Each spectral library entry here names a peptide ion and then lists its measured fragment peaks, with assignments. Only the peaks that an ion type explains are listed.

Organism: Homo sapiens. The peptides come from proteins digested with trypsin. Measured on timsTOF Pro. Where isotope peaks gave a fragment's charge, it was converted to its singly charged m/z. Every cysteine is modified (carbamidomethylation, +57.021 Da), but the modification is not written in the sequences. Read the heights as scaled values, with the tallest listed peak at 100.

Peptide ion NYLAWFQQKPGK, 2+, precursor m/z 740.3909
[301.186,20] "y3";
[373.186,8] "b3-18";
[374.175,8] "b3-17";
[391.202,30] "b3";
[429.286,48] "y4";
[462.210,9] "int WFQ";
[462.230,27] "b4";
[557.338,29] "y5";
[601.836,9] "y10^2+";
[668.382,18] "y6-17";
[683.378,9] "y11^2+";
[685.391,16] "y6";
[832.472,71] "y7";
[1018.549,100] "y8";
[1089.577,15] "y9";
[1202.687,5] "y10"
Confidence: 0.99

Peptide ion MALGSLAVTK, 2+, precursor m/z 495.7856
[240.133,2] "int LGS-18";
[258.144,3] "int LGS";
[316.165,2] "b3";
[329.179,7] "int ALGS";
[347.226,5] "y3";
[371.230,1] "int LGSL";
[400.254,3] "y4-18";
[418.266,10] "y4";
[513.339,2] "y5-18";
[531.350,5] "y5";
[618.382,18] "y6";
[657.394,4] "y7-18";
[675.404,100] "y7";
[770.476,7] "y8-18";
[788.489,94] "y8";
[841.516,2] "y9-18";
[859.527,50] "y9"
Confidence: 0.99

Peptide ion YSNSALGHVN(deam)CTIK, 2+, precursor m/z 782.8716
[347.134,9] "b3-18";
[505.199,18] "b5-18";
[521.277,34] "y4";
[636.304,56] "b6";
[644.276,12] "b12-18^2+";
[735.367,15] "y6";
[872.429,19] "y7";
[929.454,100] "b9";
[1042.531,11] "y9";
[1183.558,28] "y11-17";
[1401.680,31] "y13"
Confidence: 0.98